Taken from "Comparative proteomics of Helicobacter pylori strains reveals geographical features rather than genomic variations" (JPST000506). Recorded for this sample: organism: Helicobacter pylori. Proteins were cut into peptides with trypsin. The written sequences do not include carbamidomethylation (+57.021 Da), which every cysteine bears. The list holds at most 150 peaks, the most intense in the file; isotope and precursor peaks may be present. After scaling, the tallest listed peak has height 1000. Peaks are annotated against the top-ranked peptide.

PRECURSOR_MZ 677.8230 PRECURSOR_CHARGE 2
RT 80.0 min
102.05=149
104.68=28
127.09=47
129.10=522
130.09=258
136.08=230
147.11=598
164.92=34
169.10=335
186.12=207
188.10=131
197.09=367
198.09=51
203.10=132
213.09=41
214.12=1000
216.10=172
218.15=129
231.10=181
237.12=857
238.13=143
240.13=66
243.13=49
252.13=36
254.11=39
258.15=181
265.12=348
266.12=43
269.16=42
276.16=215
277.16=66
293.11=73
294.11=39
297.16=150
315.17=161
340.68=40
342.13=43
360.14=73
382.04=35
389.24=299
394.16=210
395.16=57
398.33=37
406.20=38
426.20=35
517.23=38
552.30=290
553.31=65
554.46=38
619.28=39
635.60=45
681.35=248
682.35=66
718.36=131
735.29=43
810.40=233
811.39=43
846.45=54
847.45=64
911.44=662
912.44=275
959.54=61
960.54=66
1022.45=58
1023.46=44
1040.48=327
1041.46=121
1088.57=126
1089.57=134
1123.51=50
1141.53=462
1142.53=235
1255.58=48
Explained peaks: 147.11 = y1 +K, 276.16 = y2 +E, 389.24 = y3 +L, 552.30 = y4 +Y, 681.35 = y5 +E, 810.40 = y6 +E, 911.44 = y7 +T, 1040.48 = y8 +E, 1141.53 = y9 +T, 1255.58 = y10 +N, 214.12 = b2 +VN, 315.17 = b3 +T, 129.10 = y1-H2O, 130.09 = y1-NH3, 258.15 = y2-H2O, 1123.51 = y9-H2O, 619.28 = y10-H2O^2, 197.09 = b2-NH3, 297.16 = b3-H2O, 426.20 = b4-H2O, 186.12 = a2, 188.10 = int NT-CO, 198.09 = int NT-H2O, 203.10 = int TE-CO, 213.09 = int TE-H2O, 216.10 = int NT, 231.10 = int TE, 243.13 = int LE, 265.12 = int EY-CO, 277.16 = int YL, 293.11 = int EY, 342.13 = int ETE-H2O, 360.14 = int ETE, 406.20 = int EYL, 102.05 = imm. E, 136.08 = imm. Y, 266.12 = int EY-CO+i, 553.31 = y4+i, 682.35 = y5+i, 912.44 = y7+i, 1142.53 = y9+i
Shortlist: {"VNTETEEYLEK": "firm"}
Mods: none | Precursor error: +1.1 ppm | Share of listed intensity explained: 73% | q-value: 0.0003 | Neutral mass: 1353.631 Da | Order taken from the database: none